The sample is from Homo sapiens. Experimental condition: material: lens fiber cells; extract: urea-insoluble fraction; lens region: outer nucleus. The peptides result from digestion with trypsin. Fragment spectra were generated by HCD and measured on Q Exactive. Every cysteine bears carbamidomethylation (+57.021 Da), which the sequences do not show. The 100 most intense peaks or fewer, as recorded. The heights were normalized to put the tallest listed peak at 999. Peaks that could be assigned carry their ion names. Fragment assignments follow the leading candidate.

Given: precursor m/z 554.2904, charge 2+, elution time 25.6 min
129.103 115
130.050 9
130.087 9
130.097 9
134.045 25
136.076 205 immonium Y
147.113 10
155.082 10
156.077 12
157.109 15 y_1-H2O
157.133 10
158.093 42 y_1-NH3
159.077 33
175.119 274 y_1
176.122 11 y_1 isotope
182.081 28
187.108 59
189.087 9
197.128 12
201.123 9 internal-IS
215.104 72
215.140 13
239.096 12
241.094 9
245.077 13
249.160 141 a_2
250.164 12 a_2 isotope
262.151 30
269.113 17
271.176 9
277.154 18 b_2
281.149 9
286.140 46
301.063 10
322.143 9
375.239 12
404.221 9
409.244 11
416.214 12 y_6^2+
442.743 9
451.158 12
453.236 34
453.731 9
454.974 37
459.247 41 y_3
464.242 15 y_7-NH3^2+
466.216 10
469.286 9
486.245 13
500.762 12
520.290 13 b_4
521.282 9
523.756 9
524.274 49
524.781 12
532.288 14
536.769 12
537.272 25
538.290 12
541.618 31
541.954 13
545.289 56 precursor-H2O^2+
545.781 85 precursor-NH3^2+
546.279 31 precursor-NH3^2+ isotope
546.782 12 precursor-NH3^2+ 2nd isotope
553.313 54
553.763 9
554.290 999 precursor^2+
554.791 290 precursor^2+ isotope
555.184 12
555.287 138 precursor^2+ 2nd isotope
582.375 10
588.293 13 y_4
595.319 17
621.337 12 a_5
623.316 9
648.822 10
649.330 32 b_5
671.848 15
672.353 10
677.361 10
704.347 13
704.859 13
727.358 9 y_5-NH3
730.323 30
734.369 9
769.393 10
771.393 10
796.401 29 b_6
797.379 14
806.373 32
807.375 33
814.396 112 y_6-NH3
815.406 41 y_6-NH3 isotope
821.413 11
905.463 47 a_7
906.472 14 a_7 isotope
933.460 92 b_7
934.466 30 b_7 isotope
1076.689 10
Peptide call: YISREFHR
Certainty: probable, 90%
Other candidates: n/a
Modified residues: none; Molecular formula: C50H74N16O13; Theoretical neutral mass: 1106.5621 Da; Precursor mass error: +3.7 ppm; Share of listed intensity explained: 69%; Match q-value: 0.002; From protein: Alpha-crystallin A chain (CRYAA, P02489); Protein positions: 109-116; Observed mass: 1106.566 Da; Termini: one end was not made by the enzyme